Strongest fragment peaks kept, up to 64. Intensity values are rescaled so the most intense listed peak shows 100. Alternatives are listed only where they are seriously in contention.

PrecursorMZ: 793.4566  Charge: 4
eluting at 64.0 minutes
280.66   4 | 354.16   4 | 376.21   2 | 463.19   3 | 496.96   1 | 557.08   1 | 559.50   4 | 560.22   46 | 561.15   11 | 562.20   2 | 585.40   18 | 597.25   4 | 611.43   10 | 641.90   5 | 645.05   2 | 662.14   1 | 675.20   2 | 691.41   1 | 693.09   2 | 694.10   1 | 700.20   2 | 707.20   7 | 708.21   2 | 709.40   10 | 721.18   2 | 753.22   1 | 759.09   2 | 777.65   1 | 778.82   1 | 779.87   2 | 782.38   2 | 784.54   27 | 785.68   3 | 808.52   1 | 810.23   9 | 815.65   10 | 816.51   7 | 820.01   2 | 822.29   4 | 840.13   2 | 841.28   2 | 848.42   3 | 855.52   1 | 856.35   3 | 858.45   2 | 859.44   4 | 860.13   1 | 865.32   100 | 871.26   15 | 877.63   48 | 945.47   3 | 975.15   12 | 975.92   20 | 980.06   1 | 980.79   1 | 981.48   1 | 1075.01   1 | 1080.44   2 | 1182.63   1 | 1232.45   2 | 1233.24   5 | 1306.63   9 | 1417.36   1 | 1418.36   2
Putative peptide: [TMT6plex]-AEGVTQPVSLANK[TMT6plex]PVPTQSTFPSK[TMT6plex] (0.99)
Modifications: a TMT 6/10/11-plex tag on the N-terminus, a TMT 6/10/11-plex tag on K13 and a TMT 6/10/11-plex tag on K24 | Formula: C134[13C]12H239N32[15N]3O42 | Precursor error: +0.5 ppm | Intensity explained: 38% | From protein: YLP motif-containing protein 1 (Ylpm1, D3YWX2) | Protein positions: 937-960 | Protein's organism: Mus musculus | Measured neutral mass: 3169.797 Da
Labelled peaks: {"y3++": 280.66, "y4++": 354.16, "y2": 463.19, "y3": 560.22, "y3 isotope": 561.15, "y9++": 611.43, "y4": 707.20, "y4 isotope": 708.21, "y11++": 709.40, "b13++": 877.63, "y13++": 945.47, "b15++": 975.92, "b21++": 1306.63}

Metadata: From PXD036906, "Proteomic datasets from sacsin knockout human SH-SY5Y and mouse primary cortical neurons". The biological material was derived from Mus musculus. For digestion, trypsin was used. Peptides were fragmented with CID. Expect fragment mass errors of up to 0.5 m/z.